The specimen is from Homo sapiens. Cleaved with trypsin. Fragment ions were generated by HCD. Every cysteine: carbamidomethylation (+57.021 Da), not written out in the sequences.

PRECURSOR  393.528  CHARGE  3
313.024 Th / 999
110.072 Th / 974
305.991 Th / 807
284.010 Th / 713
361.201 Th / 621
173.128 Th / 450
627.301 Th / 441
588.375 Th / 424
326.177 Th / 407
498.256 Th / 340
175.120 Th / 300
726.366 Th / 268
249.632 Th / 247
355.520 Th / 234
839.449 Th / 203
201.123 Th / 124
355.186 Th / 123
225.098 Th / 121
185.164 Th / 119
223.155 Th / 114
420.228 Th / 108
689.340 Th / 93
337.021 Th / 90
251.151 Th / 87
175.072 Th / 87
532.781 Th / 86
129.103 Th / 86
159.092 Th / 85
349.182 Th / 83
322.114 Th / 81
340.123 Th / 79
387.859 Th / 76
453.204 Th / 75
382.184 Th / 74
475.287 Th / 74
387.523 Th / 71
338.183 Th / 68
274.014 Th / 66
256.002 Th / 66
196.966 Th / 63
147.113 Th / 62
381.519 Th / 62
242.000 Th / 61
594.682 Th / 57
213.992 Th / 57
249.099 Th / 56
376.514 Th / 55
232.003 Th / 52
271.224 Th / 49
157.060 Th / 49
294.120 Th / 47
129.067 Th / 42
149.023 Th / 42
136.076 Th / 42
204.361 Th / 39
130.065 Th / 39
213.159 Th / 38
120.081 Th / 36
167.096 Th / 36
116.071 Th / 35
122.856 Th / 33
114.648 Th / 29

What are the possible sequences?
#1 N[+0.9840]SHLVEHWR (confident, 99%)

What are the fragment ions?
175.120 -> y1 +R | 361.201 -> y2 +W | 498.256 -> y3 +H | 249.632 -> y3++ | 627.301 -> y4 +E | 726.366 -> y5 +V | 839.449 -> y6 +L | 420.228 -> y6++ | 326.177 -> y7+++ +H | 355.186 -> y8+++ +S | 340.123 -> b3 +N[+0.9840]SH | 453.204 -> b4 +L | 322.114 -> b3-H2O | 175.072 -> a2 | 387.523 -> precursor-H2O+++ | 338.183 -> int. SHL | 110.072 -> Imm-H | 159.092 -> Imm-W | 387.859 -> precursor-H2O+++ iso1